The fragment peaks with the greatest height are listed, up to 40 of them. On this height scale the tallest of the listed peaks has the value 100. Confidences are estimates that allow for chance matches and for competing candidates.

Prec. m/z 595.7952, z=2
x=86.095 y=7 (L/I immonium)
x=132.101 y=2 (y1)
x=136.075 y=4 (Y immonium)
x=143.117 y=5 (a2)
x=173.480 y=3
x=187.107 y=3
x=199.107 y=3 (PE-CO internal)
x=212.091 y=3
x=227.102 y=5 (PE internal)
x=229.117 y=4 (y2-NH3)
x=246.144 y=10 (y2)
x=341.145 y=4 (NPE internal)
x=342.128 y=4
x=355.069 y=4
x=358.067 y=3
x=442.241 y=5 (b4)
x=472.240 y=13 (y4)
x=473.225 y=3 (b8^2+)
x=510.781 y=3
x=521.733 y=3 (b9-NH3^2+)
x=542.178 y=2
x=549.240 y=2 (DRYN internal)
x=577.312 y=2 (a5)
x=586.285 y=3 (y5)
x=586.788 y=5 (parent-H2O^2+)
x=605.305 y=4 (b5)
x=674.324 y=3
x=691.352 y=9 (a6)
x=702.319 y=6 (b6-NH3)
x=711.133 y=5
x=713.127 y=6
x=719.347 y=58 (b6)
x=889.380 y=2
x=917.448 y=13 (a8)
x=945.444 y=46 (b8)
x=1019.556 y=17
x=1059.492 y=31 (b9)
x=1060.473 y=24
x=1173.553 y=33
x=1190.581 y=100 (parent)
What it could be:
1. GIDRYNPENL (secure, 99%)
Formula: C51H79N15O18 | Error: +2.6 ppm | Cleavages seen: 5 of 9 | Protein's organism: Homo sapiens | Neutral mass: 1189.576 Da | Order not fixed by the main ion series: G1-R4, P7-E8

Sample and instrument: Species sampled: Homo sapiens. Sample details: run type: fraction series; strain: SK-N-MC expressing HLA-A*02:01; material: cells; health: Ewing sarcoma; treatment: untreated; extract: HLA class I peptides (bb7.2 immunoprecipitation); fraction: 7. The workflow contained no protease digestion step. Run on Orbitrap Fusion.